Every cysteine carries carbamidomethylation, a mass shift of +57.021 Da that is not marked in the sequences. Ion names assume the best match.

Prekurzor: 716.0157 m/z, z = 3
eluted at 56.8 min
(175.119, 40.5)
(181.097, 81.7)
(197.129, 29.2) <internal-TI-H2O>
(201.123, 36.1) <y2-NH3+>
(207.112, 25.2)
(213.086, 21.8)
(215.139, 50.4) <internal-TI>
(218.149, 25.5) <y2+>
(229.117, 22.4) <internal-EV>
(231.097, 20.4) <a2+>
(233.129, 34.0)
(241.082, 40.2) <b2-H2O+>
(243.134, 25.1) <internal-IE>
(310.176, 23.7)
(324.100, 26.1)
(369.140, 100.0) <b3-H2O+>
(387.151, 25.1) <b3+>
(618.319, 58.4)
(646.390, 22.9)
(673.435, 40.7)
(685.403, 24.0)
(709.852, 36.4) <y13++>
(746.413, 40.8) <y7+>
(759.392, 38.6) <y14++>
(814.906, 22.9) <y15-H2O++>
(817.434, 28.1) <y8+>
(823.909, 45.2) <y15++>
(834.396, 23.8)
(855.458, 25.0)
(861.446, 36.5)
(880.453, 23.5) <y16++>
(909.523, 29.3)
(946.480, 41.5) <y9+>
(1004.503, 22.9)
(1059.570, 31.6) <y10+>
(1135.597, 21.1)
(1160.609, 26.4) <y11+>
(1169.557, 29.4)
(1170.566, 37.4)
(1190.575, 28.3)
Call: EEQIEVEETIEAAKAEEAK [0.99]
Theoretical neutral mass: 2145.0325 Da
Mass error: -3.4 ppm
Share of listed intensity explained: 52%
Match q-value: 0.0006
Observed mass: 2145.025 Da
Stretches of unproven order: E1-Q3, A13-E17, A18-K19

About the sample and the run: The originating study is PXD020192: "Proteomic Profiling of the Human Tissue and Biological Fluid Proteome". Derived from Homo sapiens. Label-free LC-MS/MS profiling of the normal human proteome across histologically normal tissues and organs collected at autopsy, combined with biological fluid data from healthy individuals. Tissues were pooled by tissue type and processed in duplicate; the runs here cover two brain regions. The sample: material: medulla oblongata; clinical group: normal. Cleavage enzyme: trypsin. Mass spectrometer Q Exactive HF, fragmentation HCD.